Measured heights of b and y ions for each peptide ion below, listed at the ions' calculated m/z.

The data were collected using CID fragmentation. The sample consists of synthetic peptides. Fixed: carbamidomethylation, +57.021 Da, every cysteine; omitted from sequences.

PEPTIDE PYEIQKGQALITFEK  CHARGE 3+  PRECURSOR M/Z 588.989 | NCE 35
261.12	8	b2
262.64	2	y4²⁺
390.17	10	b3
423.22	2	y3
472.75	1	b8²⁺
475.27	2	y8²⁺
503.25	6	b4
508.26	3	b9²⁺
524.27	9	y4
564.81	4	b10²⁺
567.83	10	y10²⁺
621.35	2	b11²⁺
631.31	8	b5
637.36	10	y5
671.87	2	b12²⁺
688.40	13	y12²⁺
745.41	4	b13²⁺
750.44	8	y6
752.92	100	y13²⁺
759.40	4	b6
809.93	2	b14²⁺
816.43	2	b7
821.48	8	y7
834.45	43	y14²⁺
949.54	2	y8
1006.56	8	y9
1134.65	2	y10

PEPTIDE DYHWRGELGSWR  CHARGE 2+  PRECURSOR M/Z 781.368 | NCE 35
408.18	1	b6²⁺
416.16	3	b3
448.23	1	y3
505.25	2	y4
573.79	4	y9²⁺
601.27	1	b10²⁺
602.24	2	b4
618.34	10	y5
642.32	5	y10²⁺
694.31	3	b11²⁺
723.85	100	y11²⁺
747.38	2	y6
758.34	6	b5
804.40	7	y7
944.40	9	b7
1057.48	2	b8
1201.54	1	b10
1387.62	3	b11

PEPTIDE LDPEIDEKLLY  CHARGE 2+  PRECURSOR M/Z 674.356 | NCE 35
295.17	2	y2
455.21	5	b4
527.28	10	b9²⁺
560.30	100	y9²⁺
568.30	6	b5
583.82	60	b10²⁺
617.81	2	y10²⁺
665.39	10	y5
780.41	4	y6
812.37	2	b7
893.50	3	y7
940.46	2	b8
1053.55	10	b9
1119.59	3	y9
1166.63	12	b10

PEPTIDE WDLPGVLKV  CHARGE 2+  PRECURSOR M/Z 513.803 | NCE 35
246.18	15	y2
302.11	60	b2
306.71	2	y6²⁺
359.27	15	y3
363.25	7	y7²⁺
415.20	47	b3
455.26	48	b8²⁺
458.33	6	y4
569.27	2	b5
612.41	100	y6
668.34	13	b6
725.49	59	y7
781.42	26	b7
840.52	13	y8
909.52	11	b8

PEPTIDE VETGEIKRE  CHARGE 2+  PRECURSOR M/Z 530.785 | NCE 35
229.12	13	b2
304.16	9	y2
330.17	3	b3
366.21	2	y6²⁺
387.19	2	b4
416.73	100	y7²⁺
432.26	12	y3
457.26	12	b8²⁺
481.25	20	y8²⁺
516.23	10	b5
545.34	10	y4
629.31	1	b6
674.38	6	y5
731.40	13	y6
832.45	37	y7
961.49	2	y8